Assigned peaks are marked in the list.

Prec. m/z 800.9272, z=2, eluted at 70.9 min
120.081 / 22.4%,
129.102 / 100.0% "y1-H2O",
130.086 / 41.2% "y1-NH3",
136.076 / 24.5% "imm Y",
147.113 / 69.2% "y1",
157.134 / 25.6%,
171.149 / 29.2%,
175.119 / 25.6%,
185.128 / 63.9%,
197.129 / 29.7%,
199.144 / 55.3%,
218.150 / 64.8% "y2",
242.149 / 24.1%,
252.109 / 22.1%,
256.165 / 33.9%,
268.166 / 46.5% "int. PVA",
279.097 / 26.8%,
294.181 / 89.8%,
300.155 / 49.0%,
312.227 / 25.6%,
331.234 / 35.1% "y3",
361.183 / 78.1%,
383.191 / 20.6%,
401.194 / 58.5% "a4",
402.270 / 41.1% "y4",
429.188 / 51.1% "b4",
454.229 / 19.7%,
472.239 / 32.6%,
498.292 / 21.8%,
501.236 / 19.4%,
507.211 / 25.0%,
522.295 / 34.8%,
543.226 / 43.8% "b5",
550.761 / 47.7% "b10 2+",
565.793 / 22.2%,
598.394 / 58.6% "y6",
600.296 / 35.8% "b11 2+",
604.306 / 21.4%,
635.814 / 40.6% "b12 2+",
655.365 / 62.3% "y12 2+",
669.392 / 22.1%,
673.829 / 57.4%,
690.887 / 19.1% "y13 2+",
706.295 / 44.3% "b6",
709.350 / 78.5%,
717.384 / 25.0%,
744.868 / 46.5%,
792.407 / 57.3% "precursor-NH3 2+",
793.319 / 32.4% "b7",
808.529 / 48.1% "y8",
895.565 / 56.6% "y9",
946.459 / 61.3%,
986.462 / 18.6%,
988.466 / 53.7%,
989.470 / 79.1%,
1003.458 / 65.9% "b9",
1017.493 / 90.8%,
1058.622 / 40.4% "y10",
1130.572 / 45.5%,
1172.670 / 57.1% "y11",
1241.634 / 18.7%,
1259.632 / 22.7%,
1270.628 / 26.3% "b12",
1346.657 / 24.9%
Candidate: YGAHNYSPLPVALAK
Posterior probability: 99%
Mods: none | Theoretical neutral mass: 1599.8409 Da | Precursor error: -0.7 ppm | Intensity explained: 46% | Cleavages seen: 12 of 14 | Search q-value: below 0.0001 | Taxon: Nematostella vectensis | Measured neutral mass: 1599.840 Da | Order not shown by the fragments: Y1-G2, P8-L9
Probably co-isolated: LAASELANDIKDGER/2 at m/z 801.41, with y1 175.119, b2 185.128, b3 256.165, y3 361.183, b5 472.239, y5 604.306, y6 717.384, y8 946.459, y9 1017.493, y10 1130.572, b12 1241.634, y12 1346.657

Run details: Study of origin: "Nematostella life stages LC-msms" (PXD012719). The sample is from Nematostella vectensis. The protein sample was treated with trypsin for digestion. The measurements used Q Exactive as the mass spectrometer and HCD for fragmentation.